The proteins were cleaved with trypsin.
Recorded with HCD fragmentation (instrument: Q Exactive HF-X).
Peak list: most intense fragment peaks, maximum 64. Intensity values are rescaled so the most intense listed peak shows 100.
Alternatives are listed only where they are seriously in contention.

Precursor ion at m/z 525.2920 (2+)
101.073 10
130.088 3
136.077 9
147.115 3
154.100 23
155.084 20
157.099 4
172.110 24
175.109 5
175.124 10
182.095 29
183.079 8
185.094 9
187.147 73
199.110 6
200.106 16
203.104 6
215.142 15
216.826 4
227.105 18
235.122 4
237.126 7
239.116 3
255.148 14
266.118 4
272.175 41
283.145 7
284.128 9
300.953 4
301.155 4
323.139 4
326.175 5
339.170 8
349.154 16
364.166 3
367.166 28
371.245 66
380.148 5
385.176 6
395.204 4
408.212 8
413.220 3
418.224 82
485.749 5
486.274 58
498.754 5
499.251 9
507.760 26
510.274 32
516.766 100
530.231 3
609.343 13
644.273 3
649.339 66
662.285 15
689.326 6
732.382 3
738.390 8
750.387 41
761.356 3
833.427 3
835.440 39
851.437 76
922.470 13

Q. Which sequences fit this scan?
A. TIPEVPHEK
Match probability: 99%

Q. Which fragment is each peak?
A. y1-NH3 at 130.088, y1 at 147.115, a2 at 187.147, b2 at 215.142, int(PEV) at 326.175, int(PHE) at 364.166, y3 at 413.220, y7^2+ at 418.224, y4 at 510.274, y5 at 609.343, y6 at 738.390, y7 at 835.440
Probably mixed in: QATTYDVPR (2+), giving b2 at 200.106, y2 at 272.175, b3 at 301.155, y3 at 371.245, y4 at 486.274, y5 at 649.339, y6 at 750.387, y7 at 851.437, y8 at 922.470